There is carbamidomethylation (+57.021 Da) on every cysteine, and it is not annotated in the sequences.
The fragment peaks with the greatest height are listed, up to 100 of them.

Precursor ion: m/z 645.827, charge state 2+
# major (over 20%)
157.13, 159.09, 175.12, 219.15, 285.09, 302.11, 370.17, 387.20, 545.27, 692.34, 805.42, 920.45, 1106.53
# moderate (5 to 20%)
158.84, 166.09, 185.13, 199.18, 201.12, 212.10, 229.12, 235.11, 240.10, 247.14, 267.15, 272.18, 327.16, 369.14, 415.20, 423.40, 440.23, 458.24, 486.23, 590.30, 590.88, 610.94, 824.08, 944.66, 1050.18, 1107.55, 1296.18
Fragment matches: 175.12 -> y1 +R; 387.20 -> y3 +PD; 458.24 -> y4 +A; 545.27 -> y5 +S; 692.34 -> y6 +F; 805.42 -> y7 +L; 920.45 -> y8 +D; 1106.53 -> y9 +W; 185.13 -> b2 +AL; 486.23 -> b4 +WD; 370.17 -> y3-NH3; 440.23 -> y4-H2O; 157.13 -> a2; 201.12 -> internal-DL-CO; 229.12 -> internal-DL; 235.11 -> internal-FS; 302.11 -> internal-WD; 415.20 -> internal-LWD; 159.09 -> Imm-W
Top hit: ALWDLFSAPDR, probability 0.99
Molecular formula: C60H87N15O17
Calculated monoisotopic mass: 1289.6404 Da
Intensity explained: 75%
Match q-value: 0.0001
Protein: Serrate RNA effector molecule (MMYC01_202593, A0A175W9P6)
Measured neutral mass: 1289.639 Da

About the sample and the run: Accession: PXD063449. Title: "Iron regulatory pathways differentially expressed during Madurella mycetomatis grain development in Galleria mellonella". The sample originates from Madurella mycetomatis. Mycelia grown 7 days in iron-deplete medium, ground in liquid nitrogen, SDS lysis, FASP tryptic digest; 250 ng peptides on Dionex RSLCnano with Q Exactive, 2 h 13 min gradient, Top15 DDA; Proteome Discoverer search. Conditions of this sample: strain: MM55; material: mycelia; treatment: iron limitation; time: 7 days; medium: iron-deplete yeast nitrogen base with glucose and glutamine, pH 6.5; extract: SDS lysate, FASP tryptic digest. Protein cleavage by trypsin. Instrument and fragmentation method: Q Exactive, HCD.